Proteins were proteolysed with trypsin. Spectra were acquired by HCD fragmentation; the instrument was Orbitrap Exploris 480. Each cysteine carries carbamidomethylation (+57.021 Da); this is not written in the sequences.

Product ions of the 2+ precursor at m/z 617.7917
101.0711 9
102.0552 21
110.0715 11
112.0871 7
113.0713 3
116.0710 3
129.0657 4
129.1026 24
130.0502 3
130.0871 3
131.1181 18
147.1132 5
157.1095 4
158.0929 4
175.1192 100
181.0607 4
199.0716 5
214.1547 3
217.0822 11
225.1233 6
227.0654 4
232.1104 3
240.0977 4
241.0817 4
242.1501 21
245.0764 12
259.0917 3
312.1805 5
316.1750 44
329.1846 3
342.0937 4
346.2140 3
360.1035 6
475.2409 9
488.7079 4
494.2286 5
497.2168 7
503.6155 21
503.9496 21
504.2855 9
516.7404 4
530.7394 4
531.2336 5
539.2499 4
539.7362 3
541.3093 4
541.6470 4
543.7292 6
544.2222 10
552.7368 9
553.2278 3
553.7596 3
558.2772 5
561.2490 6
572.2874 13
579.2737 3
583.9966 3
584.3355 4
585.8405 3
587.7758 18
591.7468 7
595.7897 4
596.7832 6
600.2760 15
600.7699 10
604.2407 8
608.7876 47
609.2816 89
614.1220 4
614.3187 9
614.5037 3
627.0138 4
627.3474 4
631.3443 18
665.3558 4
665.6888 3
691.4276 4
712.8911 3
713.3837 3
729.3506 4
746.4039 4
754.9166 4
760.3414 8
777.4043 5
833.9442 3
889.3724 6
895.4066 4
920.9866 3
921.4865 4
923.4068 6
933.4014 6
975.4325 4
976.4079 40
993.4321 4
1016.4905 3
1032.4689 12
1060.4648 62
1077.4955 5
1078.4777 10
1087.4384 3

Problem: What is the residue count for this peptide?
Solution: 9 residues long.

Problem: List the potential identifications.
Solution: LQSCDRYHR
Confidence: 0.99
Runners-up: -

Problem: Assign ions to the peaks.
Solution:
* 175.1192 = y1
* 312.1805 = y2
* 475.2409 = y3
* 631.3443 = y4
* 316.1750 = y4^2+
* 993.4321 = y7
* 497.2168 = y7^2+
* 561.2490 = y8^2+
* 242.1501 = b2
* 329.1846 = b3
* 604.2407 = b5
* 760.3414 = b6
* 923.4068 = b7
* 1060.4648 = b8
* 530.7394 = b8^2+
* 157.1095 = y1-18
* 158.0929 = y1-17
* 614.3187 = y4-17
* 729.3506 = y5-17
* 889.3724 = y6-17
* 976.4079 = y7-17
* 488.7079 = y7-17^2+
* 552.7368 = y8-17^2+
* 225.1233 = b2-17
* 214.1547 = a2
* 895.4066 = a7
* 1032.4689 = a8
* 608.7876 = precursor-18^2+
* 609.2816 = precursor-17^2+
* 101.0711 = imm(Q)
* 110.0715 = imm(H)
* 112.0871 = imm(R-17)

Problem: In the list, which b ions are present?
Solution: b2, b3, b5, b6, b7 and b8.